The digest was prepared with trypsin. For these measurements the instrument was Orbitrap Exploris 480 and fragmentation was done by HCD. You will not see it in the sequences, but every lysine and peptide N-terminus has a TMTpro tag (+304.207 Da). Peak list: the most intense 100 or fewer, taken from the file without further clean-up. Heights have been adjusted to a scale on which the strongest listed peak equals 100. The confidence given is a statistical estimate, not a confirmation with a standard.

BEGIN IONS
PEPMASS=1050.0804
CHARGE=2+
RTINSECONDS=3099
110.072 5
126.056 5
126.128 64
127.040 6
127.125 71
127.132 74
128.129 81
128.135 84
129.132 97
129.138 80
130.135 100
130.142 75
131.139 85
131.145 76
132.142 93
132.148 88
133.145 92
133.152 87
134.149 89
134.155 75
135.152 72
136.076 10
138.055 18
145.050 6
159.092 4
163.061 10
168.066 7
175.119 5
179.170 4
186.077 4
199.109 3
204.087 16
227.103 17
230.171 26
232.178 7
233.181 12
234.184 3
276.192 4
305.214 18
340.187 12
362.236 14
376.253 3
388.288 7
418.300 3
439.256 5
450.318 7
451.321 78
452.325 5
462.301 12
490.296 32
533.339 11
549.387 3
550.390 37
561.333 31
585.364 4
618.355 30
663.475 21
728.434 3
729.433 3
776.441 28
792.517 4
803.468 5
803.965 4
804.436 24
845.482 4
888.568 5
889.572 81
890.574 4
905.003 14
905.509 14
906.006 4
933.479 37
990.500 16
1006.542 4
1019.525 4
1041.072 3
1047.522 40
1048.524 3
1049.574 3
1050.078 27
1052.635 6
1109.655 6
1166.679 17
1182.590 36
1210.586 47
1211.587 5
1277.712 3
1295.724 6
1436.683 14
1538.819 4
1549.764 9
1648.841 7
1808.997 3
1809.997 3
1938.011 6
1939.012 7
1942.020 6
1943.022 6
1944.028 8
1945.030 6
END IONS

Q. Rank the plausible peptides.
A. GQAGWEGGYPEIVK
Reliability: 99%

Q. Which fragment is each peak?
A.
tag reporter 130.14
tag reporter 129.13
tag reporter 132.14
tag reporter 133.15
tag reporter 134.15
tag reporter 132.15
tag reporter 133.15
tag reporter 131.14
tag reporter 128.14
y5+ 889.57
tag reporter 128.13
tag reporter 129.14
y1+ 451.32
tag reporter 131.15
tag reporter 130.14
tag reporter 134.16
tag reporter 127.13
tag reporter 135.15
tag reporter 127.13
tag reporter 126.13
b9+ 1210.59
b8+ 1047.52
y2+ 550.39
b6+ 933.48
a9+ 1182.59
b2+ 490.30
b3+ 561.33
b4+ 618.36
a5+ 776.44
precursor++ 1050.08
b5+ 804.44
y3+ 663.48
intact tag 305.21
y8+ 1166.68
int PE 227.10
b7+ 990.50
b1+ 362.24
b11+ 1436.68
int PEI 340.19
a2+ 462.30
a3+ 533.34
imm Y 136.08
b12+ 1549.76
b13+ 1648.84
y6+ 1052.64
y7+ 1109.66
y9+ 1295.72
int PEIV 439.26
y1+ 13C 452.33
b9+ 13C 1211.59
y4+ 792.52
imm W 159.09
y11+ 1538.82
y5+ 13C 890.57
a8+ 1019.53
b8+ 13C 1048.52
y9-H2O+ 1277.71
int PE-CO 199.11
precursor-H2O++ 1041.07

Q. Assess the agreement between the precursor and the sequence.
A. The calculated m/z is 1050.0745, so the error is +5.6 ppm.

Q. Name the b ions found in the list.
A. b1, b2, b3, b4, b5, b6, b7, b8, b9, b11, b12 and b13.

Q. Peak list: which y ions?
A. y1, y2, y3, y4, y5, y6, y7, y8, y9 and y11.